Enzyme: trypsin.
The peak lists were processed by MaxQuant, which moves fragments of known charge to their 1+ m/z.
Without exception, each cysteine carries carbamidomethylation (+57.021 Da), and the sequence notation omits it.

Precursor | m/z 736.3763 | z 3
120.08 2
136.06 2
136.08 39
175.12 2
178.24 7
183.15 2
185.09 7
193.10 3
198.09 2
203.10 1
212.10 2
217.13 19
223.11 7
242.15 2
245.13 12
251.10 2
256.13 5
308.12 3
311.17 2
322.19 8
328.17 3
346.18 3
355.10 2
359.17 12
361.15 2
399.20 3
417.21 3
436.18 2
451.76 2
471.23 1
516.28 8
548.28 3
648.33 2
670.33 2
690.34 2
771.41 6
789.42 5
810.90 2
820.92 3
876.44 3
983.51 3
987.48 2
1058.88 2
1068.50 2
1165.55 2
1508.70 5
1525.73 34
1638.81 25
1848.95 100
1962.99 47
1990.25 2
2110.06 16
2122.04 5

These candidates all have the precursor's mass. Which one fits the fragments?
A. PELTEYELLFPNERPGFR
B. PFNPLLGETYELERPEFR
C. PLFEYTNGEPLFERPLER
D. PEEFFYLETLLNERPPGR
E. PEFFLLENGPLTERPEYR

B, sequence PFNPLLGETYELERPEFR. b and y ion matches: 3 for A, 13 for B, 2 for C, 2 for D and 3 for E.

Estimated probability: 99%
Annotated peaks: [(120.08, "imm F"), (136.08, "imm Y"), (175.12, "y1"), (212.10, "int NP"), (217.13, "a2"), (245.13, "b2"), (322.19, "y2"), (359.17, "b3"), (417.21, "y6(2+)"), (548.28, "y4"), (670.33, "y10(2+)"), (810.90, "y13-H2O(2+)"), (876.44, "y14(2+)"), (1508.70, "y12-NH3"), (1525.73, "y12"), (1638.81, "y13"), (1848.95, "y15"), (1962.99, "y16"), (2110.06, "y17")]